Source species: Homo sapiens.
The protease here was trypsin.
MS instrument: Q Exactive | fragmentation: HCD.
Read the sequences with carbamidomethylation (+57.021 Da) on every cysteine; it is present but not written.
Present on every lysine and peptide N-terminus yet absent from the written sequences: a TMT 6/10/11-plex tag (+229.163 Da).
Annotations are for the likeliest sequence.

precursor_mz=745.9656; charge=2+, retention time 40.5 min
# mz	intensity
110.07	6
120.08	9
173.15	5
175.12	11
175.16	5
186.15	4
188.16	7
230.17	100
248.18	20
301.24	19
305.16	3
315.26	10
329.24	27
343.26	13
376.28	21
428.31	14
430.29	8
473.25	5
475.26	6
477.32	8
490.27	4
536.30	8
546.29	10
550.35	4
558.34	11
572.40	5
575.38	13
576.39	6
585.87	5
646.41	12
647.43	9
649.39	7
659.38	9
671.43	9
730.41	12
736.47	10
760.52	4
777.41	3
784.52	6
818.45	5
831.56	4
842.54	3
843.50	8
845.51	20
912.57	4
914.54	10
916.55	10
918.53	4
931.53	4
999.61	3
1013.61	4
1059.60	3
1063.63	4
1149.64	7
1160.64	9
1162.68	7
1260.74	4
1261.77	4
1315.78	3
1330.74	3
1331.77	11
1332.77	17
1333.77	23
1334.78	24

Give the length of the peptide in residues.
A total of 9 residues.

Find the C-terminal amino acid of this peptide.
Lysine, written K.

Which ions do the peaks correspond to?
  376.28 y1 +K
  649.39 y3 +IC
  845.51 y5 +PV
  916.55 y6 +A
  1063.63 y7 +F
  1162.68 y8 +V
  329.24 b1 +V
  428.31 b2 +V
  575.38 b3 +F
  646.41 b4 +A
  842.54 b6 +PV
  301.24 a1
  120.08 immonium F
  230.17 cleaved tag

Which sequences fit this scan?
VVFAPVICK (prob. 95%)
Likely interfering peptide: GGMALALAVTK (2+), giving b3 475.26, y2 477.32, b4 546.29, y3 576.39, y4 647.43, b5 659.38, b6 730.41, y5 760.52, y6 831.56, b7 843.50, b8 914.54